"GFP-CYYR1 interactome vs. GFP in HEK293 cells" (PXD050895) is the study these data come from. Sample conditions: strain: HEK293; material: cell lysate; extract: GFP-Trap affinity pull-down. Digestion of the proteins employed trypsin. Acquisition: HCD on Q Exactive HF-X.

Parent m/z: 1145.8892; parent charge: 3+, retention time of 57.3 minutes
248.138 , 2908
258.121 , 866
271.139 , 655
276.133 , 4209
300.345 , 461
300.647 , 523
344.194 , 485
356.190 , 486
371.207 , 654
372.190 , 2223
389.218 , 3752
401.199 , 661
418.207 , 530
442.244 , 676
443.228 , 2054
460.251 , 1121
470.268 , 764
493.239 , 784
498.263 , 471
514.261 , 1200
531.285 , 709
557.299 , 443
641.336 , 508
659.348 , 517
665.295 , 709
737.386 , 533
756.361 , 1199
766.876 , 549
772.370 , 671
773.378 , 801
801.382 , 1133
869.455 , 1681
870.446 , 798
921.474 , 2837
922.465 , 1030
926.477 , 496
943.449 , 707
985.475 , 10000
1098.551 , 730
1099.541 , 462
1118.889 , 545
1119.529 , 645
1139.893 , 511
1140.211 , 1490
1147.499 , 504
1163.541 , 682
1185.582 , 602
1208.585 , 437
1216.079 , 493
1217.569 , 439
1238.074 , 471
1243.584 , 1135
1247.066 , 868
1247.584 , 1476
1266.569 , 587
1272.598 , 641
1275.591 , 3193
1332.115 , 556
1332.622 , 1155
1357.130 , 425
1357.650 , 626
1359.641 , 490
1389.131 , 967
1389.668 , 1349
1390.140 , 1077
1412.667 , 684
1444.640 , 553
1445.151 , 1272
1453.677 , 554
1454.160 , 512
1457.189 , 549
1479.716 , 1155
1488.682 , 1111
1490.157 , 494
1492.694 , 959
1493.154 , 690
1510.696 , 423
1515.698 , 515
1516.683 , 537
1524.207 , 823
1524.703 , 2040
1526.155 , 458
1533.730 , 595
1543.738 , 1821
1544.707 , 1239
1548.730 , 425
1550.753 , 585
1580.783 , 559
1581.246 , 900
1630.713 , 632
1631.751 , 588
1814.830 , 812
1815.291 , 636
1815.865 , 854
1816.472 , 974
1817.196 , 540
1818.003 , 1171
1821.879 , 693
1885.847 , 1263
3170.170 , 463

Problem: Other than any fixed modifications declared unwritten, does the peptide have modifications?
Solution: Yes, record oxidation on M30.

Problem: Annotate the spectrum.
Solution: y4 470.268, y5 557.299, y7 801.382, y7²⁺ 401.199, y9 985.475, y9²⁺ 493.239, y10 1098.551, y11 1185.582, y12 1272.598, y13 1359.641, y15 1543.738, y15²⁺ 772.370, y19 1885.847, y19²⁺ 943.449, y23²⁺ 1119.529, y26²⁺ 1247.066, y27²⁺ 1275.591, y28²⁺ 1332.115, y29²⁺ 1389.131, y31²⁺ 1488.682, y32²⁺ 1524.207, y33²⁺ 1580.783, b2 276.133, b3 389.218, b4 460.251, b5 531.285, b6 659.348, b7 773.378, b16 1550.753, y3-NH3 356.190, y7-CH4SO 737.386, y9-CH4SO 921.474, y19-CH4SO 1821.879, y26-H2O²⁺ 1238.074, y27-CH4SO²⁺ 1243.584, y27-H2O²⁺ 1266.569, y30-NH3²⁺ 1444.640, y31-H2O²⁺ 1479.716, y32-NH3²⁺ 1515.698, b2-H2O 258.121, b3-H2O 371.207, b3-NH3 372.190, b4-H2O 442.244, b4-NH3 443.228, b5-NH3 514.261, b6-H2O 641.336, b7-NH3 756.361, b8-NH3 869.455, b9-NH3 926.477, b16-NH3 1533.730, b16-H2O²⁺ 766.876, b26-NH3²⁺ 1217.569, b29-H2O²⁺ 1357.650, a2 248.138, precursor-H2O³⁺ 1139.893, precursor-NH3³⁺ 1140.211, internal AAQ 271.139, y28²⁺ M+1 1332.622, y30-NH3²⁺ M+1 1445.151, y32²⁺ M+1 1524.703

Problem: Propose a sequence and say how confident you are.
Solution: QFIAAQNLGPASGHGTPASSPSSSSLPSPM(ox)SPTPR (near certain, 99%)

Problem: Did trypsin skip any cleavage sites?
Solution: Missed cleavages: none.

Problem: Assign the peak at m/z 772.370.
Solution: m/z 772.370 is labelled y15²⁺, which refers to the last 15 residues (PSSSSLPSPMSPTPR), charge 2+.

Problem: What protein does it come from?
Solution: Palladin (PALLD, Q8WX93), residues 736 to 770.